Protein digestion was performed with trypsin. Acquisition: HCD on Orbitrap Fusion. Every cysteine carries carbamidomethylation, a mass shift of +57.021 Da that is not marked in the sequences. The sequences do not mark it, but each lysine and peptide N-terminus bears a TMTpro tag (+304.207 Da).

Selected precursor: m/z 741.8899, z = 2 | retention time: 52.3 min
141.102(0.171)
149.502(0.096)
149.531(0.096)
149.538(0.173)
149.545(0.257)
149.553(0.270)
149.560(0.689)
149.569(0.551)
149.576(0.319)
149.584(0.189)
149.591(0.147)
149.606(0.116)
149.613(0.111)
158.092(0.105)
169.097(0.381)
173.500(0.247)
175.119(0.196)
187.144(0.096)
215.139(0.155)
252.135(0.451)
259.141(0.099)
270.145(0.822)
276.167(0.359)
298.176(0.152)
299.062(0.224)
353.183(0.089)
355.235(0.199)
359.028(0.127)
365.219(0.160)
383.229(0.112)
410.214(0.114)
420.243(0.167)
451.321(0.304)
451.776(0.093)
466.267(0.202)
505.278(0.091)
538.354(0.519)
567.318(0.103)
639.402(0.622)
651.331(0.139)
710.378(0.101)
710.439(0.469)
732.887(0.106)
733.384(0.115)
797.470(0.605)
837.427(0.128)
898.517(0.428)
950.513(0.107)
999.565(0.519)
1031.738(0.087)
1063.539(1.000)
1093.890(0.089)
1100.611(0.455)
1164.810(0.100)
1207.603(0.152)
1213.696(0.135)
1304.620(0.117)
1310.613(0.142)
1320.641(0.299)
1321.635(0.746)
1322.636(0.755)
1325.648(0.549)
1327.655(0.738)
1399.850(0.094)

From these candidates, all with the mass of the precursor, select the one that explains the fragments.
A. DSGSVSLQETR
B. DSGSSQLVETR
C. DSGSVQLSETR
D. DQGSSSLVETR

A, which is DSGSVSLQETR. Matched b and y ions per candidate: 9 for A, 6 for B, 7 for C and 5 for D.

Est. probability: 0.99
Marked peaks: y1-17 at 158.092, y1 at 175.119, y2-17 at 259.141, y2 at 276.167, b1 at 420.243, b4 at 651.331, precursor-18^2 at 732.887, y6 at 733.384, b6 at 837.427, b7 at 950.513, y10 at 1063.539, b9 at 1207.603